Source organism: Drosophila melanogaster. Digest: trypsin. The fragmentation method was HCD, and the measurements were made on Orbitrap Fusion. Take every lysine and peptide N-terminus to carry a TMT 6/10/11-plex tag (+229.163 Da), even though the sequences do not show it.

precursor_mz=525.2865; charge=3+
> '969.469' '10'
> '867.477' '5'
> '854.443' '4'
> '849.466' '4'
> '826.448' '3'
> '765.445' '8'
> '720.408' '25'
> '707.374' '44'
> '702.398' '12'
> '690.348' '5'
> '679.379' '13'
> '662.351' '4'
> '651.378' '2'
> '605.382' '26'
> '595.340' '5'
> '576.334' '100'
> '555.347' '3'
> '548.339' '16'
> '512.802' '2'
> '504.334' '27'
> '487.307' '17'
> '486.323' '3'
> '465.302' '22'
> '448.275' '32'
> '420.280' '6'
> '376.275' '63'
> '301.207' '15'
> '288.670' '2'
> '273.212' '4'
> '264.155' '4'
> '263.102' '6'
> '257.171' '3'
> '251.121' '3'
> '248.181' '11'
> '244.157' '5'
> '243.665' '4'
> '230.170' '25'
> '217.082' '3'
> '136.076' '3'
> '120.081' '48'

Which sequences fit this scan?
AFQMFDTQK (prob. 99%)

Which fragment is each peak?
y1	376.275
y2	504.334
y3	605.382
y4	720.408
y5	867.477
b1	301.207
b2	448.275
b3	576.334
b4	707.374
b5	854.443
b6	969.469
y2-H2O	486.323
y2-NH3	487.307
y2-NH3++	244.157
y4-H2O	702.398
y5-H2O	849.466
b4-NH3	690.348
a1	273.212
a2	420.280
a3	548.339
a4	679.379
a5	826.448
int. DT	217.082
int. FD	263.102
imm. F	120.081
whole tag	230.170

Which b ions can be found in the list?
b1, b2, b3, b4, b5 and b6.

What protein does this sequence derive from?
GEO07854p1 (TpnC25D, Q9VMT2), residues 13 to 21.

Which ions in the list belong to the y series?
y1, y2, y3, y4 and y5.

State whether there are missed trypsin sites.
No site was missed.